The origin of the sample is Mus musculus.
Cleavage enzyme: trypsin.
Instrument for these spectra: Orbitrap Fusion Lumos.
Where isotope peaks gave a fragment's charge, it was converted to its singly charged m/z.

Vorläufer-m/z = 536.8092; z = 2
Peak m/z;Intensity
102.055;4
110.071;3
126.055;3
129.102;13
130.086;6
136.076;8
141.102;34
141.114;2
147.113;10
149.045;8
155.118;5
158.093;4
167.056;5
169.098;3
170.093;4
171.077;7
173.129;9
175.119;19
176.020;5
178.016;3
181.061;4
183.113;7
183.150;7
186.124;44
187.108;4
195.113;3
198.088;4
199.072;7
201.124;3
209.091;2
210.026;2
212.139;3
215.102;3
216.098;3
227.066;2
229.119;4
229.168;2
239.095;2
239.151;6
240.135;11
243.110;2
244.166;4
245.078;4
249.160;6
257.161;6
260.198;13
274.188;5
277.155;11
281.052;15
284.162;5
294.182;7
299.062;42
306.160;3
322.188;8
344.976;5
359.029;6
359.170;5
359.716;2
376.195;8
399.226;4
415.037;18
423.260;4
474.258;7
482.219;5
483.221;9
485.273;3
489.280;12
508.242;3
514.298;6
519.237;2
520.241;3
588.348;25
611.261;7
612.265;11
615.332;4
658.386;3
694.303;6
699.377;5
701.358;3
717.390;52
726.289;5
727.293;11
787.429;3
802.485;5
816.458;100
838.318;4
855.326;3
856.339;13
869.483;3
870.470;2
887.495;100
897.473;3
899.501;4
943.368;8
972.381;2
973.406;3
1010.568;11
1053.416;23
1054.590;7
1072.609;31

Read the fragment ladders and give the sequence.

The precursor at m/z 536.8092 with charge 2+ has a neutral mass of 1071.604 Da.

y ladder, starting at 19.018 for water plus a proton, read from the C-terminus:
y1 175.119: +156.101 = R
y3 376.195: +201.076 = a gap (could be N + S, in either order)
y4 489.280: +113.085 = L/I
y5 588.348: +99.068 = V
y6 717.390: +129.042 = E
y7 816.458: +99.068 = V
y8 887.495: +71.037 = A
From the last y ion to the whole peptide (MH+): 185.12 = K with the terminal +57.02

The b-ion series, read from the N-terminus, with a start of 1.007 (one proton):
b1 186.124: +185.117 = K with the terminal +57.02
b2 257.161: +71.037 = A
b4 485.273: +228.112 = a gap (could be D + L/I, or E + V, or M + P, in either order)

That gives (cam)-KAVEVL{201.076}R; these steps do not settle the rest. L stands for leucine or isoleucine, which have the same mass.

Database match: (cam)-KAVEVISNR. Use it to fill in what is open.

201.076: SN, 201.075 by calculation
Calculated mass 1071.604 Da; observed 1071.604 Da.

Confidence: 85%
Alternative assignments: K(cam)AVEVISNR - 5%
Peak assignments (top candidate):
102.06 imm(E)
158.09 y1-NH3
173.13 int. IS-CO
175.12 y1
183.11 int. IS-H2O
186.12 b1
201.12 int. IS
229.12 int. VE
229.17 a2
239.15 b2-H2O
240.14 b2-NH3
257.16 b2
284.16 b5-NH3 2+
359.17 y3-NH3
376.20 y3
399.23 int. AVEV
485.27 b4
489.28 y4
588.35 y5
699.38 y6-H2O
717.39 y6
816.46 y7
869.48 y8-H2O
870.47 y8-NH3
887.50 y8
1072.61 precursor